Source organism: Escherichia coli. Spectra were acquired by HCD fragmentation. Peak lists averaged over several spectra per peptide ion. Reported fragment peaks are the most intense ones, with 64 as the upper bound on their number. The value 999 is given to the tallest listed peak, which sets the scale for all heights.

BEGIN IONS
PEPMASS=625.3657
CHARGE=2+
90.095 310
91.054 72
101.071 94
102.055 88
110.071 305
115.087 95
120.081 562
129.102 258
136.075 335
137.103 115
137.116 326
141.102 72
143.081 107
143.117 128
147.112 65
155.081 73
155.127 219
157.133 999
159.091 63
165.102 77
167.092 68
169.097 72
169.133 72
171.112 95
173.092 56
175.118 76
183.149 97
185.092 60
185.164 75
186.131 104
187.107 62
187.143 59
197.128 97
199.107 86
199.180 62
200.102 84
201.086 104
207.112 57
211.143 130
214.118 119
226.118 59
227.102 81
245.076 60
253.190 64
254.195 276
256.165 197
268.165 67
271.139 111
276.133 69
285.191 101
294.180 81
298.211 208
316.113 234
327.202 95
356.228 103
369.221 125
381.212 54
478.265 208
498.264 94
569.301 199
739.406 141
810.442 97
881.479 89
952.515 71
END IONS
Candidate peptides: {"AILAAAGIAEDVK[+8.0142]": "confident, 99%"}
Mods: a heavy SILAC label on K13 | Chemical formula: C49[13C]6H96N12[15N]2O18 | Theoretical neutral mass: 1248.7169 Da | Cleavages seen: 8 of 12 | Species: Escherichia coli | Order not fixed by the main ion series: A1-L3, G7-I8
Annotated peaks: 155.127 -> y1 +K[+8.0142]; 254.195 -> y2 +V; 369.221 -> y3 +D; 498.264 -> y4 +E; 569.301 -> y5 +A; 739.406 -> y7 +GI; 810.442 -> y8 +A; 952.515 -> y10 +AA; 298.211 -> b3 +AIL; 137.116 -> y1-H2O; 157.133 -> a2; 200.102 -> internal AAG; 214.118 -> internal AAA; 256.165 -> internal LAA; 271.139 -> internal AAAG; 316.113 -> internal AED; 327.202 -> internal LAAA; 102.055 -> Imm-E